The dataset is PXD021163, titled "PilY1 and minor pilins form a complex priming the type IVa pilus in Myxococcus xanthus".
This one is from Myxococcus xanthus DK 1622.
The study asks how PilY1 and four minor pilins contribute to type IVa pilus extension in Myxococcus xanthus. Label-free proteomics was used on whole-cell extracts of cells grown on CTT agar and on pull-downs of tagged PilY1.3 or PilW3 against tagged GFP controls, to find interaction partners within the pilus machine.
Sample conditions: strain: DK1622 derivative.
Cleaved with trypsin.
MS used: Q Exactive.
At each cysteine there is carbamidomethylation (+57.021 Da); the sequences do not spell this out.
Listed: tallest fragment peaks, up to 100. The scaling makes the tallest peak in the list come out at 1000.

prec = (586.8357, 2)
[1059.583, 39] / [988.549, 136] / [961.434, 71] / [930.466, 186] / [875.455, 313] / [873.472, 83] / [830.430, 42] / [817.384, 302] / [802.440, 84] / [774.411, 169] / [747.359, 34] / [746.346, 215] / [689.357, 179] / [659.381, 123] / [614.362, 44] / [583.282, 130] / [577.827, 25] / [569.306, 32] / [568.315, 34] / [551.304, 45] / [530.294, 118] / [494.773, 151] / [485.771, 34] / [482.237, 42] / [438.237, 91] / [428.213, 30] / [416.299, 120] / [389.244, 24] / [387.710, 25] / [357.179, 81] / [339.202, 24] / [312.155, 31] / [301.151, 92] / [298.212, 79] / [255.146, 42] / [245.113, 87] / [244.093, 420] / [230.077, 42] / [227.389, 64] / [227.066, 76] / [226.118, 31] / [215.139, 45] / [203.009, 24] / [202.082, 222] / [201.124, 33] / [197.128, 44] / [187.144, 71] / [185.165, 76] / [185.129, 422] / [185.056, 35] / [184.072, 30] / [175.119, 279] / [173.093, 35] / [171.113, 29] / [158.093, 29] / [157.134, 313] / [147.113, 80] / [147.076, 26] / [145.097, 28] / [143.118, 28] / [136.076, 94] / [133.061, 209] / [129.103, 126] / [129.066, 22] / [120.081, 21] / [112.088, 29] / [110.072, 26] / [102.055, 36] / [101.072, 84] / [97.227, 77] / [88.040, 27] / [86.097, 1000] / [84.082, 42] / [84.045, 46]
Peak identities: 147.113 is y1 +K | 416.299 is y3 +LR | 659.381 is y5 +QD | 774.411 is y6 +D | 387.710 is y6 2+ | 875.455 is y7 +T | 438.237 is y7 2+ | 988.549 is y8 +L | 494.773 is y8 2+ | 1059.583 is y9 +A | 530.294 is y9 2+ | 185.129 is b2 +LA | 298.212 is b3 +L | 129.103 is y1-H2O | 485.771 is y8-H2O 2+ | 157.134 is a2 | 577.827 is precursor-H2O 2+ | 187.144 is internal LT-CO | 197.128 is internal LT-H2O | 215.139 is internal LT | 244.093 is internal DQ | 357.179 is internal QDL | 84.045 is immonium Q-NH3 | 84.082 is immonium K-NH3 | 86.097 is immonium L/I | 88.040 is immonium D | 101.072 is immonium Q | 112.088 is immonium R-NH3
Peptide matches:
- LALTDQDLRK | 0.99
Modifications: none
Precursor mass error: +0.6 ppm
Share of listed intensity explained: 55%
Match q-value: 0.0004
Order not shown by the fragments: Q6-D7, L8-R9